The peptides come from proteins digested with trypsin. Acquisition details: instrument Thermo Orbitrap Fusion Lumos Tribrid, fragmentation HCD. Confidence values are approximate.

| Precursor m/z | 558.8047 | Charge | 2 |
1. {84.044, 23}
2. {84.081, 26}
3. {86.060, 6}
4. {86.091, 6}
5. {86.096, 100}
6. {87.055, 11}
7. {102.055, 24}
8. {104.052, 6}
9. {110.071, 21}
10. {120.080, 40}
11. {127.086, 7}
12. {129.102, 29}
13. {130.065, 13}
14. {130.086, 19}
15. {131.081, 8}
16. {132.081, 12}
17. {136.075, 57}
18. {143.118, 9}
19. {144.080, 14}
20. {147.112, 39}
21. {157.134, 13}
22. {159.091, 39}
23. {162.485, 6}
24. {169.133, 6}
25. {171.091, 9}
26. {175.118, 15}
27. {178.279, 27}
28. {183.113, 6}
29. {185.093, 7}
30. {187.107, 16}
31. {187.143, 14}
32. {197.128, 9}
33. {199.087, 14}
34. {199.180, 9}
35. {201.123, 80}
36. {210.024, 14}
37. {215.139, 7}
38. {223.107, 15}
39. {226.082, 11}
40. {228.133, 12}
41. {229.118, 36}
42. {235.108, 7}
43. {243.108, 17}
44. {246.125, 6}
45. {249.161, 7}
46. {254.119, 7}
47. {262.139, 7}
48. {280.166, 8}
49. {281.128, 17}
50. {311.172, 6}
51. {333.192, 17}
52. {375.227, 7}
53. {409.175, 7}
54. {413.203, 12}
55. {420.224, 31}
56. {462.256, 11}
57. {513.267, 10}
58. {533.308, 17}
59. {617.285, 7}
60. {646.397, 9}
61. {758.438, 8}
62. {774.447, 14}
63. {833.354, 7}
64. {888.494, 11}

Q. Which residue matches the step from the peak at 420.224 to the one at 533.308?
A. It works out to 113.084, which fits leucine or isoleucine (L/I) (residue mass 113.084).

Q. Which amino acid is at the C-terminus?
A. Lysine (K)

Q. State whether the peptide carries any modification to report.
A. None.

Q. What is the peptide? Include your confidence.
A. VENGALLSWK
Assignment confidence: 99%
Also possible: none found

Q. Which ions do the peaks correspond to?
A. 84.044 is imm E-H2O | 84.081 is imm K-NH3 | 86.096 is imm L/I | 87.055 is imm N | 102.055 is imm E | 129.102 is y1-H2O | 130.086 is y1-NH3 | 147.112 is y1 | 159.091 is imm W | 201.123 is a2 | 229.118 is b2 | 243.108 is int(NGA) | 333.192 is y2 | 420.224 is y3 | 533.308 is y4 | 646.397 is y5 | 774.447 is y7 | 888.494 is y8

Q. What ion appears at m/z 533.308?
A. Ion: y4. m/z: 533.308. Corresponds to the last 4 residues (LSWK), charge 1+.